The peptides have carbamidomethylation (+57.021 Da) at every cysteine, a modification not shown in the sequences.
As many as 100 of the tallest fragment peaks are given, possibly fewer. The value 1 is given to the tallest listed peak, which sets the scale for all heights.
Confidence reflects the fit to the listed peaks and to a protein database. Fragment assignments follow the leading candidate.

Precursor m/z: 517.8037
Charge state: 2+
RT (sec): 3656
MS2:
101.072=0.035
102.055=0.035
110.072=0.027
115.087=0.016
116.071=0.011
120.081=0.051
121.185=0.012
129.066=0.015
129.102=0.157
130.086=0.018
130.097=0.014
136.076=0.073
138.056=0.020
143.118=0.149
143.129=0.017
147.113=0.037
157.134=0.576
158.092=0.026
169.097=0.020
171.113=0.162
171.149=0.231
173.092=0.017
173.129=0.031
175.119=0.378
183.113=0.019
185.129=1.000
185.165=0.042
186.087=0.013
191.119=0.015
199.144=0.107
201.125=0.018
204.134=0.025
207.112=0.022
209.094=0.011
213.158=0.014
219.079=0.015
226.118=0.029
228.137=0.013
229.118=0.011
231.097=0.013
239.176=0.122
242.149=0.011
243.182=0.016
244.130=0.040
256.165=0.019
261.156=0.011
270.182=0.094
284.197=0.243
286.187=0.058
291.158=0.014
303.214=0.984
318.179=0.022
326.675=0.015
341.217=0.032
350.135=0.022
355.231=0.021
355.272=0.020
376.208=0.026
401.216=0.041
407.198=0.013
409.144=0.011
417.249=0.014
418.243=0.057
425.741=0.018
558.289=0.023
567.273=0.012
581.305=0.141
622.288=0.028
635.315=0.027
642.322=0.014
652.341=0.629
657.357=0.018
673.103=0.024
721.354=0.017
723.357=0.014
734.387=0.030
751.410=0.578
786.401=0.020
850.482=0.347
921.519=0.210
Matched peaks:
Imm-Y	136.076
int(AV-CO)	143.118
a2	157.134
y1-NH3	158.092
int(AV)	171.113
int(VV-CO)	171.149
y1	175.119
b2	185.129
int(VV)	199.144
int(DK)	244.130
int(AVV)	270.182
b3	284.197
y2-NH3	286.187
y4++	291.158
y2	303.214
y5++	326.675
int(AVVA)	341.217
int(AYD)	350.135
y6++	376.208
y3-NH3	401.216
y3	418.243
y7++	425.741
y4	581.305
y5-NH3	635.315
y5	652.341
y6-NH3	734.387
y6	751.410
y7	850.482
y8	921.519
Match: IAVVAYDKR
Conf.: very high, 99%
Alternative assignments: none close
Modified residues: none; Chemical formula: C47H79N13O13; Calculated mass: 1033.5920 Da; Intensity explained: 84%; Backbone bonds with an ion: 8 of 8; Source protein: Transcription termination/antitermination protein NusA (nusA, A0ABR4RBE2); Residues: 238-246; Residues the ladder does not order: none

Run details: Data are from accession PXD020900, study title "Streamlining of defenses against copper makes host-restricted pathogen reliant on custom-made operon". Sample source (organism): Bordetella bronchiseptica. The sample: material: cells; medium: Stainer-Scholte medium. Peptides were generated by digestion with trypsin. Instrument used: Q Exactive.